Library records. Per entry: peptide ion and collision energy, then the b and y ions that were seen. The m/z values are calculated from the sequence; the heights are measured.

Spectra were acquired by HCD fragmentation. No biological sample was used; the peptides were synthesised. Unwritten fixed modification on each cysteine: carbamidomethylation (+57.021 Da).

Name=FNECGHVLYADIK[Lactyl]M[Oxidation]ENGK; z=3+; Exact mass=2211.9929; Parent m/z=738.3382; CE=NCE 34
# m/e;Height %;label
147.113;39;y1
204.134;31;y2
262.119;47;b2
318.177;38;y3
391.161;16;b3
397.689;13;y6++
447.220;37;y4
454.231;7;y7++
547.263;5;y9++
594.255;81;y5
685.337;6;y11++
794.371;100;y6
907.455;35;y7
1022.482;41;y8
1093.519;38;y9
1256.583;26;y10
1369.667;21;y11

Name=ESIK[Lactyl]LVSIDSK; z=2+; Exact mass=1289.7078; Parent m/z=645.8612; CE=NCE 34
# m/e;Height %;label
147.113;53;y1
217.082;31;b2
234.145;84;y2
330.166;74;b3
349.172;55;y3
462.256;25;y4
530.282;18;b4
549.288;100;y5
648.356;75;y6
761.440;81;y7
961.556;34;y8

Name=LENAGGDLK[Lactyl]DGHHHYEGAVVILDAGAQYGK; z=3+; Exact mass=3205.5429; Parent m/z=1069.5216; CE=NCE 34
# m/e;Height %;label
147.113;41;y1
204.134;41;y2
243.134;90;b2
357.177;75;b3
367.198;65;y3
495.256;34;y4
623.315;49;y6
694.352;100;y7
809.379;65;y8
858.890;38;b15++
922.463;78;y9
1035.547;63;y10
1134.615;71;y11
1143.051;34;b21++
1279.591;35;b12

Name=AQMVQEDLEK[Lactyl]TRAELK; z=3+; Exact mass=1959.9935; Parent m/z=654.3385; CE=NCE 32
# m/e;Height %;label
147.113;52;y1
200.103;100;b2
260.197;19;y2
331.143;15;b3
389.239;5;y3
460.277;1;y4
580.338;9;y9++
616.378;9;y5
637.851;11;y10++
702.372;16;y11++
717.425;10;y6
766.402;40;y12++
815.936;29;y13++
881.456;30;y14++
917.541;12;y7
1046.584;6;y8
1159.668;1;y9
1274.695;1;y10
1403.738;3;y11
1531.796;1;y12